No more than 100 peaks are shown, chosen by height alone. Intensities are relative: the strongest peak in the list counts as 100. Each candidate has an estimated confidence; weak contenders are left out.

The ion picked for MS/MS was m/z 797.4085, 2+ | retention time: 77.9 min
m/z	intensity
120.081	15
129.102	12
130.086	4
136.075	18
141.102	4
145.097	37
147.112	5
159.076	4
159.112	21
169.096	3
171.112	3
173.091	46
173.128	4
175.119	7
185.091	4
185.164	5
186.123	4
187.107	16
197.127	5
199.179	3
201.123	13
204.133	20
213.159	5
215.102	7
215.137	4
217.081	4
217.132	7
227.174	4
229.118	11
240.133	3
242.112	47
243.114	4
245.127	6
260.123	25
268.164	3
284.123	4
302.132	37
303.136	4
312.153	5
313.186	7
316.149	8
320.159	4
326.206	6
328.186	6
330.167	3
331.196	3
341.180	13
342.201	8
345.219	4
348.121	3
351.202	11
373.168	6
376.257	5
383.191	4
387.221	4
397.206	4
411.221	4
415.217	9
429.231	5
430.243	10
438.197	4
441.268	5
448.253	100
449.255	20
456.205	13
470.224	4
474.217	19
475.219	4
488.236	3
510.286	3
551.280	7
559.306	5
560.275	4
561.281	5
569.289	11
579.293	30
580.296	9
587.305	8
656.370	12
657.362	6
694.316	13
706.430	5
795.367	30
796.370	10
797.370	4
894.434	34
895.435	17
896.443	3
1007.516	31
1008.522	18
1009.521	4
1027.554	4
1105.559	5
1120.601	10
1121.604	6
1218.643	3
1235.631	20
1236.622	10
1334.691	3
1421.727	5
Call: TASVDIIVTDMPFGK
Chance of being right: 0.99
PTMs: none; Molecular formula: C71H116N16O23S; Precursor mass error: -6.0 ppm; Backbone bonds with an ion: 13 of 14; Protein: tRNA (guanine(6)-N(2))-methyltransferase THUMP3 (Thumpd3, P97770); Location: 399-413; Observed mass: 1592.802 Da; Order taken from the database: T1-A2
Fragment annotation: y1 (147.112) | y2 (204.133) | y3 (351.202) | y4 (448.253) | y5 (579.293) | y6 (694.316) | y7 (795.367) | y8 (894.434) | y9 (1007.516) | y10 (1120.601) | y11 (1235.631) | y12 (1334.691) | y13 (1421.727) | b2 (173.091) | b3 (260.123) | b5 (474.217) | b6 (587.305) | y1-H2O (129.102) | y1-NH3 (130.086) | y2-H2O (186.123) | y2-NH3 (187.107) | y4-H2O (430.243) | b3-H2O (242.112) | b4-H2O (341.180) | b5-H2O (456.205) | b6-H2O (569.289) | a2 (145.097) | a6 (559.306) | int. AS (159.076) | int. VT-CO (173.128) | int. IV-CO (185.164) | int. II-CO (199.179) | int. VT (201.123) | int. IV (213.159) | int. VD (215.102) | int. TD (217.081) | int. PF-CO (217.132) | int. II (227.174) | int. DI (229.118) | int. PF (245.127) | int. SVD-H2O (284.123) | int. SVD (302.132) | int. VTD (316.149) | int. VDI (328.186) | int. DII (342.201) | int. TDM (348.121) | int. ASVD (373.168) | int. SVDI (415.217) | int. IVTD (429.231) | int. VDII (441.268) | immonium F (120.081) | b3-H2O isotope (243.114) | int. SVD isotope (303.136) | y4 isotope (449.255) | b5 isotope (475.219) | y5 isotope (580.296) | y7 isotope (796.370) | y7 2nd isotope (797.370) | y8 isotope (895.435) | y8 2nd isotope (896.443) | y9 isotope (1008.522) | y9 2nd isotope (1009.521) | y10 isotope (1121.604)

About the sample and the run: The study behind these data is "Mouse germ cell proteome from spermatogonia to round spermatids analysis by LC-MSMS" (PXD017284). Material from Mus musculus was analysed. enzyme=trypsin. Setup: Q Exactive HF, HCD.